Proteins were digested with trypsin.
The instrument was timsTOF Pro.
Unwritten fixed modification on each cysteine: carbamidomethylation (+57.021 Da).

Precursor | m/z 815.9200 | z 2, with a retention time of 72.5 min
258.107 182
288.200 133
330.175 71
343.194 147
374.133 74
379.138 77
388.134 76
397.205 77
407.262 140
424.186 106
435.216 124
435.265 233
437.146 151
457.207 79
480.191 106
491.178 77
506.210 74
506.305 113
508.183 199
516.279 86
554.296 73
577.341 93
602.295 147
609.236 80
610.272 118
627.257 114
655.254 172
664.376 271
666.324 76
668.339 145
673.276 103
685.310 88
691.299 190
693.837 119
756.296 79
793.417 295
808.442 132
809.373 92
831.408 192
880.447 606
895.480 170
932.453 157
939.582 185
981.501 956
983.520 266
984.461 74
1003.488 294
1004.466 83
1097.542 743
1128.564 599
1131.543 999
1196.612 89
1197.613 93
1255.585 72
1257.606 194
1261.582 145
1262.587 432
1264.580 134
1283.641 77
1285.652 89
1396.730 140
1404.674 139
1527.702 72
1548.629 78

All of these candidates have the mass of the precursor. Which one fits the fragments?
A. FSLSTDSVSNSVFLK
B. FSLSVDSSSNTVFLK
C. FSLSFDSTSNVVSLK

FSLSVDSSSNTVFLK, labeled B.

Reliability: confident
Fragment annotation:
y10: 1097.542
y8: 895.480
y3: 407.262
y13: 1396.730
y7: 808.442
b4: 435.216
y11 iso1: 1197.613
y11: 1196.612
b5-H2O: 516.279
y12: 1283.641
b3-H2O: 330.175